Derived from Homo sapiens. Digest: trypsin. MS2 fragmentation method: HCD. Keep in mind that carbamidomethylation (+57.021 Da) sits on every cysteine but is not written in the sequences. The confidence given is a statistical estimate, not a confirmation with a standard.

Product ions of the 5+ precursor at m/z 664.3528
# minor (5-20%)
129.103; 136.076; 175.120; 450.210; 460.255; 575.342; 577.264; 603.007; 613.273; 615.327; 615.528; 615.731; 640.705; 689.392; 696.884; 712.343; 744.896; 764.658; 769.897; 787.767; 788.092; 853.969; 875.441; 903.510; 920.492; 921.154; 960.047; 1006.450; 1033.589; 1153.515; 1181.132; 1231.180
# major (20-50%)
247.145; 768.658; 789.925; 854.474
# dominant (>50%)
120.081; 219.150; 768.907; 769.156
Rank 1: FVPSQHYVYMFLVKWQDLSEKVVYRR (90%)
Mods: none
Intensity explained: 48%
Taxon: Homo sapiens
Peak labels:
  120.081 F immonium
  219.150 a2
  789.925 y12²⁺
  854.474 y13²⁺ M+1
  247.145 b2
  853.969 y13²⁺
  903.510 y14²⁺
  575.342 y9²⁺
  696.884 y11²⁺
  136.076 Y immonium
  689.392 y16³⁺
  613.273 int. PSQHY
  960.047 y15²⁺
  175.120 y1
  712.343 int. PSQHYV
  450.210 int. PSQH
  1033.589 y16²⁺
  920.492 y21³⁺